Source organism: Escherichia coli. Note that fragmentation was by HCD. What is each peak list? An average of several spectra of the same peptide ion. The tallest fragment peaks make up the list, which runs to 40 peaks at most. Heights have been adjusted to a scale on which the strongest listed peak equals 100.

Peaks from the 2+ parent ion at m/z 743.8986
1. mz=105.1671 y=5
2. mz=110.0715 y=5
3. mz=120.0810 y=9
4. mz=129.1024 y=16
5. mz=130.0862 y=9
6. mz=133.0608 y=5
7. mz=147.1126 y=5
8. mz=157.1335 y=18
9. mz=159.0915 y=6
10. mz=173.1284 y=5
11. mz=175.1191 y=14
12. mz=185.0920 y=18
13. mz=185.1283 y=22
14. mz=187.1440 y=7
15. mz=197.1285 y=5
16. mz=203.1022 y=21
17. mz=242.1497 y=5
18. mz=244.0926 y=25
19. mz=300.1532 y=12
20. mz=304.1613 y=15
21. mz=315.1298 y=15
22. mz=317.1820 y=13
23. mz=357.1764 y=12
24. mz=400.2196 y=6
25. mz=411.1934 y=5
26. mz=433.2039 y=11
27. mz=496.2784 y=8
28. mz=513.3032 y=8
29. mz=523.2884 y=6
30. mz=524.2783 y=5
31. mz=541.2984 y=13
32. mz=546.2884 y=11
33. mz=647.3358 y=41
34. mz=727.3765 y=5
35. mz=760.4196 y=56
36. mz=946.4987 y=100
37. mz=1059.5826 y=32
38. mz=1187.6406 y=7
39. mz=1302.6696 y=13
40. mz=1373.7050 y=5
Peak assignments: [(175.12, "y1"), (304.16, "y2"), (433.20, "y3"), (546.29, "y4"), (647.34, "y5"), (760.42, "y6"), (946.50, "y7"), (1059.58, "y8"), (1187.64, "y9"), (1302.67, "y10"), (1373.71, "y11"), (185.13, "b2"), (300.15, "b3"), (541.30, "b5"), (727.38, "b6"), (523.29, "b5-H2O"), (157.13, "a2"), (513.30, "a5"), (242.15, "int. QL"), (244.09, "int. DQ"), (315.13, "int. ADQ"), (357.18, "int. DQL"), (159.09, "imm. W")]
Candidates:
#1 LADQLWLTIEER - 99%
Molecular formula: C67H107N17O21
Intensity explained: 75%
Backbone bonds with an ion: 11 of 11
Protein match: Iron-sulfur cluster assembly protein CyaY (cyaY, P27838)
Residues: 9-20